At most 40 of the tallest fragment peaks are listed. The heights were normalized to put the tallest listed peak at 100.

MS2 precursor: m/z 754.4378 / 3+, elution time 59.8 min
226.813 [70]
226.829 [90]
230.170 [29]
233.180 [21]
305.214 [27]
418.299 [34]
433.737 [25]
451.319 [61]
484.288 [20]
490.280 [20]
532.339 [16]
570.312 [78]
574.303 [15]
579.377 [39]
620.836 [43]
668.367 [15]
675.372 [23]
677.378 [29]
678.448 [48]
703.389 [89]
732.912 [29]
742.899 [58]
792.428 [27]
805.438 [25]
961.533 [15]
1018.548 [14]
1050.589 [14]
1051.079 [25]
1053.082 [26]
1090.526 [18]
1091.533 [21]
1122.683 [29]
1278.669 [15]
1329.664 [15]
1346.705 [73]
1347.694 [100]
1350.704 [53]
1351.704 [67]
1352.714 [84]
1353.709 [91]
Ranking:
#1 [TMTpro]-K[TMTpro]DDGN[Deamidated]TIMVVQK[TMTpro], confident, 98%
Explained intensity: 30% | Bond coverage: 8 of 11 | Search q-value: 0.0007
What each peak is: 305.214 cleaved tag | 451.319 y1 | 484.288 b3^2 | 570.312 b5^2 | 579.377 y2 | 620.836 b6^2 | 668.367 b7-H2O^2 | 677.378 b7^2 | 678.448 y3 | 742.899 b8^2 | 792.428 b9^2 | 1122.683 y7

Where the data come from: Digestion: trypsin. Recorded on Orbitrap Fusion Lumos.